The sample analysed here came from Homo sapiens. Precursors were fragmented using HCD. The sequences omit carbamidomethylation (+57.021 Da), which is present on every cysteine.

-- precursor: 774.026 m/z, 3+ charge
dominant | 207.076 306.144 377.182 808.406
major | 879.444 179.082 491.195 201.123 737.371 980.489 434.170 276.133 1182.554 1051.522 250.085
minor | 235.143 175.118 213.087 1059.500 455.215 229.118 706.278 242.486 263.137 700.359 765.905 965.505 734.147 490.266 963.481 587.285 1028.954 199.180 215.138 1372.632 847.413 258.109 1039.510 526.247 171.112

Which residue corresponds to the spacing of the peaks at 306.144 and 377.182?
The residue matching the gap of 71.038 is alanine (A), residue mass 71.037.

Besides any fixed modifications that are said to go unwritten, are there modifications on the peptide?
Yes, specifically carbamylation on the N-terminus.

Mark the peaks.
737.371 is y7, 808.406 is y8 +A, 879.444 is y9 +A, 980.489 is y10 +T, 1051.522 is y11 +A, 1182.554 is y12 +M, 207.076 is b1 +(carb)-Y, 306.144 is b2 +V, 377.182 is b3 +A, 490.266 is b4 +L, 587.285 is b5-H2O, 179.082 is a1, 171.112 is internal-VA, 201.123 is internal-SL, 229.118 is internal-LD, 258.109 is internal-EQ

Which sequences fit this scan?
(carb)-YVALDFEQEMATAASSSSLEK (99%)

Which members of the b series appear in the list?
b1, b2, b3 and b4.

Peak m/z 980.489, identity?
The m/z 980.489 peak is y10, meaning the last 10 residues (TAASSSSLEK), charge 1+.

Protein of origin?
Actin, cytoplasmic 2 (ACTG1, P63261), residues 218 to 238; the same sequence is also encoded elsewhere (other genes: 2).

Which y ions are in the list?
y7, y8, y9, y10, y11 and y12.